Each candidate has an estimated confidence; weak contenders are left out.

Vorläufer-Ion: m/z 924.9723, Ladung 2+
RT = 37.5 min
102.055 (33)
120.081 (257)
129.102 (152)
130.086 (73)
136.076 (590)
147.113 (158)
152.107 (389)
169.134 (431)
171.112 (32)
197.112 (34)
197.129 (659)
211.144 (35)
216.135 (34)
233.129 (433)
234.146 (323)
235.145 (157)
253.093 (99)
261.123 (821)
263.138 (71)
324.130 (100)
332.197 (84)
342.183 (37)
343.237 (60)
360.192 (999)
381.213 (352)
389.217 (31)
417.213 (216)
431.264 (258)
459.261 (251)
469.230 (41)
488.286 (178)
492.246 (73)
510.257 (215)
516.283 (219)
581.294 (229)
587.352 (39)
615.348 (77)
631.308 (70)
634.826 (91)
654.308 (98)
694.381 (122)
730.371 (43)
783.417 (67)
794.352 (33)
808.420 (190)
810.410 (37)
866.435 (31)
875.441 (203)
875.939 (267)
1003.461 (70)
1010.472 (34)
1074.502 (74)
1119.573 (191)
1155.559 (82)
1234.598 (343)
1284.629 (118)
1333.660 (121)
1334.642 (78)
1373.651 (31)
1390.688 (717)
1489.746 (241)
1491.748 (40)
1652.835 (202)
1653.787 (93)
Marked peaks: 147.113 (y1 +K), 234.146 (y2 +S), 381.213 (y3 +F), 510.257 (y4 +E), 581.294 (y5 +A), 694.381 (y6 +L), 808.420 (y7 +N), 1119.573 (y9 +K[Crotonyl]D), 1234.598 (y10 +D), 1333.660 (y11 +V), 1390.688 (y12 +G), 1489.746 (y13 +V), 1652.835 (y14 +Y), 875.441 (y15++ +P), 197.129 (b2 +VP), 360.192 (b3 +Y), 459.261 (b4 +V), 516.283 (b5 +G), 615.348 (b6 +V), 730.371 (b7 +D), 1155.559 (b10 +K[Crotonyl]DN), 634.826 (b11++ +L), 129.102 (y1-H2O), 130.086 (y1-NH3), 216.135 (y2-H2O), 492.246 (y4-H2O), 1373.651 (y12-NH3), 866.435 (y15-H2O++), 342.183 (b3-H2O), 169.134 (a2), 332.197 (a3), 431.264 (a4), 488.286 (a5), 587.352 (a6), 233.129 (internal PY-CO), 235.145 (internal YV-CO), 261.123 (internal PY), 263.138 (internal YV), 417.213 (internal PYVG), 631.308 (internal PYVGVD), 102.055 (immonium E), 120.081 (immonium F), 136.076 (immonium Y), 875.939 (y15++ M+1)
Best candidate: VPYVGVDK[Crotonyl]DNLAEFSK
Estimated confidence: 0.99
Alternatives: none
Bond coverage: 14 of 15; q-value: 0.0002; Species: Escherichia coli; Observed mass: 1847.930 Da; Order not fixed by the main ion series: K8-D9

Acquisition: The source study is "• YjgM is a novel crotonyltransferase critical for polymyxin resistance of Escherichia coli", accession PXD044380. Sample from Escherichia coli. Sample conditions: material: whole-cell protein; genotype: wild type; extract: crotonyl-lysine peptide enrichment. The protein sample was treated with trypsin for digestion. The peptide ions were fragmented by HCD; the mass spectrometer was Q Exactive.